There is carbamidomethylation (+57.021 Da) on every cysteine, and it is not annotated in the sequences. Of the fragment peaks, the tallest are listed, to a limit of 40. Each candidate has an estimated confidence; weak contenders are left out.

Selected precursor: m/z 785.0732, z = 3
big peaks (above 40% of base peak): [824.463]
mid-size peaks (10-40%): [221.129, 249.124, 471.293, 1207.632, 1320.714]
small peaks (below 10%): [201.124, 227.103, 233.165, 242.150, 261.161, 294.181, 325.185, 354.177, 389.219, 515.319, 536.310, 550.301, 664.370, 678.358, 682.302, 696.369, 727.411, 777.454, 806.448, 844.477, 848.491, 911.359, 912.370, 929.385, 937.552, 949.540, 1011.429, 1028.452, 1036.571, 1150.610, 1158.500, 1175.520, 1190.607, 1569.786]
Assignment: EVEDNLNDVFLQIPGAQPVQK [0.90]
Share of listed intensity explained: 56%; Bonds covered: 7 of 20; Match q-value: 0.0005; Protein: Integrin beta-4 isoform X1 (itgb4, A0AC58G6C8); Residues: 847-867; Observed mass: 2352.198 Da; Order taken from the database: E1-D8, L11-Q12, G15-Q17, P18-K21
Fragment assignments: a2 = 201.124, internal-FL-28 = 233.165, internal-LQ = 242.150, internal-FL = 261.161, internal-QPV = 325.185, internal-PGAQ = 354.177, internal-FLQ = 389.219, y4 = 471.293, internal-PGAQPV = 550.301, b6-18 = 682.302, y7 = 727.411, y8 = 824.463, b8 = 929.385, y9 = 937.552, b9-17 = 1011.429, b9 = 1028.452, b10-17 = 1158.500, b10 = 1175.520

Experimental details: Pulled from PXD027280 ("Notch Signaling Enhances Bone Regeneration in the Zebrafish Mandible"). Source species: Danio rerio. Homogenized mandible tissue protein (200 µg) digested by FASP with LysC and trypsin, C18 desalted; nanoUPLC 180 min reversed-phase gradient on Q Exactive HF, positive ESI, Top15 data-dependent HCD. Sample conditions: material: regenerating mandible tissue. Digest: trypsin. The experiment used Q Exactive HF as its mass spectrometer. Where isotope peaks gave a fragment's charge, it was converted to its singly charged m/z.